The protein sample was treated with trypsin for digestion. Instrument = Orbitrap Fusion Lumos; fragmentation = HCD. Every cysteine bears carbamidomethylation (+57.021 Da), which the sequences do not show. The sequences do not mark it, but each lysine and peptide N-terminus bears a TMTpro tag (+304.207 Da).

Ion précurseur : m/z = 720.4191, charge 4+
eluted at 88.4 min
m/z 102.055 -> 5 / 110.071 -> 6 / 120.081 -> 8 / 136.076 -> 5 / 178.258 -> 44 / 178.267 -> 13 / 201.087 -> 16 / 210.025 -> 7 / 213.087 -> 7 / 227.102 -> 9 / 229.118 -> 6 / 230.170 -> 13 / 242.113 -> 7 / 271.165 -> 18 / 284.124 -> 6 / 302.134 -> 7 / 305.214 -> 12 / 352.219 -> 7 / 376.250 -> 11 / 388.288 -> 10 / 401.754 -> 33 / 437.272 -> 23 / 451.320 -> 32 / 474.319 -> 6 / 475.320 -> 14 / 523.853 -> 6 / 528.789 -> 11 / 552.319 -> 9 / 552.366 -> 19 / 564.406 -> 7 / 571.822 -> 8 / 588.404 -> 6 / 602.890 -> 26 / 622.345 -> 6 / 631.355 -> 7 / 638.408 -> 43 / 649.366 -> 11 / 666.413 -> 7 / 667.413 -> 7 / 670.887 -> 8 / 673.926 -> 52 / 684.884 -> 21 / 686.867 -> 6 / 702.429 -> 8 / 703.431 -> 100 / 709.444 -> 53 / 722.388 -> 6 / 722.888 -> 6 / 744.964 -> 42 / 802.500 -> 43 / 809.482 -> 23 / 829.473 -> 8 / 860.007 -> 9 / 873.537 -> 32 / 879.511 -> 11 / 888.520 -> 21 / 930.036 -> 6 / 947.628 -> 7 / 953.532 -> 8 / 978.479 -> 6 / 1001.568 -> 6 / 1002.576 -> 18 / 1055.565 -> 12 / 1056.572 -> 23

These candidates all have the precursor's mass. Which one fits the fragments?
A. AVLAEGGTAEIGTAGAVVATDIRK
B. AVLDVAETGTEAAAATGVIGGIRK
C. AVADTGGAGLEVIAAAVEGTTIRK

Choice B, AVLDVAETGTEAAAATGVIGGIRK. Tally of matched b and y ions: 5 for A, 20 for B and 3 for C.

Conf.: secure
Explained peaks: 451.320 = y1, 947.628 = y6, 474.319 = y6++, 523.853 = y7++, 552.366 = y8++, 602.890 = y9++, 638.408 = y10++, 673.926 = y11++, 709.444 = y12++, 744.964 = y13++, 809.482 = y14++, 860.007 = y15++, 888.520 = y16++, 376.250 = b1, 475.320 = b2, 588.404 = b3, 703.431 = b4, 802.500 = b5, 873.537 = b6, 1002.576 = b7, 879.511 = y16-H2O++, 930.036 = y17-H2O++, 201.087 = internal AE, 229.118 = internal LD, 284.124 = internal AET-H2O, 302.134 = internal AET, 102.055 = imm(E), 305.214 = tag ion